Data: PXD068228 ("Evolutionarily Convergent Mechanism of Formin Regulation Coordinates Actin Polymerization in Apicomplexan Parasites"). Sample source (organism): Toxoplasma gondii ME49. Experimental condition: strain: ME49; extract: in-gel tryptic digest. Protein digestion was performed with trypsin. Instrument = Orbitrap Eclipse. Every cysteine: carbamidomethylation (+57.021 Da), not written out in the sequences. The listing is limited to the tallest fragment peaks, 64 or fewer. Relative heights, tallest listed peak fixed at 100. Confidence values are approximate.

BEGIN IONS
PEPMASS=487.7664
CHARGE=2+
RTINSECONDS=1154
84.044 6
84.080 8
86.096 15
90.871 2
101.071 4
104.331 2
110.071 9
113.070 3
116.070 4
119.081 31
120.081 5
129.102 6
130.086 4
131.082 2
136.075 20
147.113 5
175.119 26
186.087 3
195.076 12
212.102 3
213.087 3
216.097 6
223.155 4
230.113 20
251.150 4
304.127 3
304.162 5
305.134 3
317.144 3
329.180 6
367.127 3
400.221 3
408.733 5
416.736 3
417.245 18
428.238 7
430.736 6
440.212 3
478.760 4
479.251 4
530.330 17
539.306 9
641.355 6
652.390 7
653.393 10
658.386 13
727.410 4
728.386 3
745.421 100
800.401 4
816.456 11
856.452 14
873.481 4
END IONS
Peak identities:
m/z 175.119: y1+ +R
m/z 304.162: y2+ +E
m/z 417.245: y3+ +L
m/z 530.330: y4+ +L
m/z 658.386: y5+ +Q
m/z 745.421: y6+ +S
m/z 873.481: y7+ +Q
m/z 230.113: b2+ +TQ
m/z 317.144: b3+ +S
m/z 400.221: y3-NH3+
m/z 641.355: y5-NH3+
m/z 727.410: y6-H2O+
m/z 728.386: y6-NH3+
m/z 856.452: y7-NH3+
m/z 428.238: y7-H2O++
m/z 212.102: b2-H2O+
m/z 213.087: b2-NH3+
m/z 478.760: prec-H2O++
m/z 479.251: prec-NH3++
m/z 216.097: internal QS
m/z 329.180: internal SQL
m/z 84.044: imm. E-H2O
m/z 86.096: imm. L/I
m/z 101.071: imm. Q
Match: TQSQLLER (secure)
Monoisotopic mass: 973.5193 Da | Error: -1.0 ppm | Explained intensity: 60% | Backbone bonds with an ion: 7 of 7 | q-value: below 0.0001 | Source protein: Arginyl-tRNA synthetase (TGME49_270690, S8GIW4) | Species: Toxoplasma gondii | Neutral mass: 973.518 Da | Stretches of unproven order: none